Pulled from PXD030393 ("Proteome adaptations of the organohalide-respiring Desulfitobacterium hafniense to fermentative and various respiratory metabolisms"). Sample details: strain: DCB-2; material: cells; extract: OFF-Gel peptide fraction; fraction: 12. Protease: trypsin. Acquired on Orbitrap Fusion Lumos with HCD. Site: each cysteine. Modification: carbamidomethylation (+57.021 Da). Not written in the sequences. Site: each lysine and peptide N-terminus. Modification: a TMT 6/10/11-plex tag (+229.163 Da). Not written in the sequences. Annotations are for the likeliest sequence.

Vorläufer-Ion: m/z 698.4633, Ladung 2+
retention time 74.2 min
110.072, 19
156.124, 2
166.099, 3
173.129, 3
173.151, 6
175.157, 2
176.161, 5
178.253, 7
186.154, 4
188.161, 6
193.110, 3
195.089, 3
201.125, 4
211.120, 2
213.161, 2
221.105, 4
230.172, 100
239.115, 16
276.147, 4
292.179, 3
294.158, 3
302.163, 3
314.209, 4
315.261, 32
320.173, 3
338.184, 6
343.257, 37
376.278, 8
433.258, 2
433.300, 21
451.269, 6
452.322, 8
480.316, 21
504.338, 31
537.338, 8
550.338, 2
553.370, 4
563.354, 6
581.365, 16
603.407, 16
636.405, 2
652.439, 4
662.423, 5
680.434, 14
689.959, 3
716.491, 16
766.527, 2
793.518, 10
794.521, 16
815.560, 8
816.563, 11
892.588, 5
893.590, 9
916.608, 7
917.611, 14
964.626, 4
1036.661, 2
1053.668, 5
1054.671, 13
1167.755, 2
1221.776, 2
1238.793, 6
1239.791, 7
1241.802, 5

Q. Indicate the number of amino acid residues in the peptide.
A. 9 residues in total.

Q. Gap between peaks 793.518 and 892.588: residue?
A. Subtraction gives 99.070, which matches the residue mass of valine (V) (99.068).

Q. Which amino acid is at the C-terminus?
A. Lysine, K.

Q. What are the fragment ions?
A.
- 376.278: y_1
- 433.300: y_2
- 504.338: y_3
- 603.407: y_4
- 716.491: y_5
- 815.560: y_6
- 916.608: y_7
- 1053.668: y_8
- 343.257: b_1
- 480.316: b_2
- 581.365: b_3
- 680.434: b_4
- 793.518: b_5
- 892.588: b_6
- 563.354: b_3-H2O
- 662.423: b_4-H2O
- 315.261: a_1
- 452.322: a_2
- 553.370: a_3
- 652.439: a_4
- 173.129: int TV-CO
- 201.125: int TV
- 211.120: int HT-CO
- 213.161: int VL
- 221.105: int HT-H2O
- 239.115: int HT
- 314.209: int TVL
- 320.173: int HTV-H2O
- 338.184: int HTV
- 451.269: int HTVL
- 110.072: imm. H
- 230.172: cleaved tag

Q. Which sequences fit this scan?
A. IHTVLVAGK
Reliability: 99%

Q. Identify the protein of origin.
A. Uncharacterized protein (Dhaf_3280, B8G2E8), residues 314 to 322.

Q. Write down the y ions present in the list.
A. y1, y2, y3, y4, y5, y6, y7 and y8.